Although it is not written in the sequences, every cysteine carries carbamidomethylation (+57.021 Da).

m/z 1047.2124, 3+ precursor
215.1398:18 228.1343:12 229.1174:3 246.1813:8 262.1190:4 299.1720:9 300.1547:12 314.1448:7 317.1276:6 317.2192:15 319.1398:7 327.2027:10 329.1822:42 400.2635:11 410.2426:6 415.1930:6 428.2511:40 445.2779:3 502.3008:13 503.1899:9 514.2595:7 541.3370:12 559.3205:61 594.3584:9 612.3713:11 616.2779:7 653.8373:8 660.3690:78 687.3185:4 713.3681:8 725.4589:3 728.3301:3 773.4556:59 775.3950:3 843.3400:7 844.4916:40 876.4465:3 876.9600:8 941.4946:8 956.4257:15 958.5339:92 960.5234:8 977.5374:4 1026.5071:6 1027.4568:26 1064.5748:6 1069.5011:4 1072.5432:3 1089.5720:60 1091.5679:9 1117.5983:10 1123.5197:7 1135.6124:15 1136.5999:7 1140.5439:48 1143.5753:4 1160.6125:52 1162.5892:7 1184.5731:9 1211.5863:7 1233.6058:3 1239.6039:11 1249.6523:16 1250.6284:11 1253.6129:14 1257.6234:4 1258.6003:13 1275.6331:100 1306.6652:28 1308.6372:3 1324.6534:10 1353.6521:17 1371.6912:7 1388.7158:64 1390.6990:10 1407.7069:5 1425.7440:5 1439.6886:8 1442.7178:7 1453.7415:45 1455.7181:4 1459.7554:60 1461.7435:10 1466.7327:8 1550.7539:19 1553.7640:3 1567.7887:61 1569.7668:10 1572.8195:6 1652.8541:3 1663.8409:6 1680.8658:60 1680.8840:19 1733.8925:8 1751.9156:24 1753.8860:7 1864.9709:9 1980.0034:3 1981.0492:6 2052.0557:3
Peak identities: y2 246.1813, y3 317.2192, y4 445.2779, y5 502.3008, y6 559.3205, y7 660.3690, y8 773.4556, y9 844.4916, y10 958.5339, y11 1089.5720, y12 1160.6125, y13 1275.6331, y14 1388.7158, y15 1459.7554, y16 1572.8195, b2 215.1398, b3 329.1822, b4 428.2511, b5 541.3370, b6 612.3713, b7 725.4589, b9 977.5374, b10 1064.5748, b11 1135.6124, b12 1249.6523, b13 1306.6652, b13++ 653.8373, b14 1453.7415, b15 1567.7887, b16 1680.8658, b17 1751.9156, b17++ 876.4465, b18 1864.9709, b19 1980.0034, b21++ 1091.5679, y10-NH3 941.4946, y11-NH3 1072.5432, y12-NH3 1143.5753, y13-H2O 1257.6234, y13-NH3 1258.6003, y14-NH3 1371.6912, y15-NH3 1442.7178, b4-H2O 410.2426, b6-H2O 594.3584, b9-NH3 960.5234, b11-H2O 1117.5983, b15-NH3 1550.7539, b15-H2O++ 775.3950, b16-NH3 1663.8409, b17-H2O 1733.8925, a14 1425.7440, internal IN 228.1343, internal ID 229.1174, internal FN 262.1190, internal NIA 299.1720, internal AID 300.1547, internal GGQA 314.1448, internal AMN 317.1276, internal NGF 319.1398, internal INV 327.2027
Likeliest peptide: TINVLAIDHSANGFNIALDAMNALTGGQAVK
Est. probability: 0.99
Other possibilities: n/a
Share of listed intensity explained: 78%
Protein match: SnodProt1 (BJF96_g8681, A0A2J8F2T3)
Protein positions: 90-120
Taxon: Verticillium dahliae

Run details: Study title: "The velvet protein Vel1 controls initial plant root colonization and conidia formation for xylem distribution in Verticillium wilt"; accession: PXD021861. Sample: Verticillium dahliae JR2. Mycelium grown 72 h in potato dextrose medium; lysate GFP-Trap pull-down, glycine elution, chloroform-methanol precipitation, RapiGest, trypsin digestion, StageTip cleanup; nanoLC on PepMap C18 50 cm column, Q Exactive HF, HCD, label-free quantification. Experimental condition: strain: JR2; material: mycelium; medium: potato dextrose medium; time: 72 h growth; extract: GFP-Trap affinity pull-down. The protein sample was treated with trypsin for digestion. Run on Q Exactive HF. Fragment peaks have been charge-reduced to 1+ wherever their charge could be determined.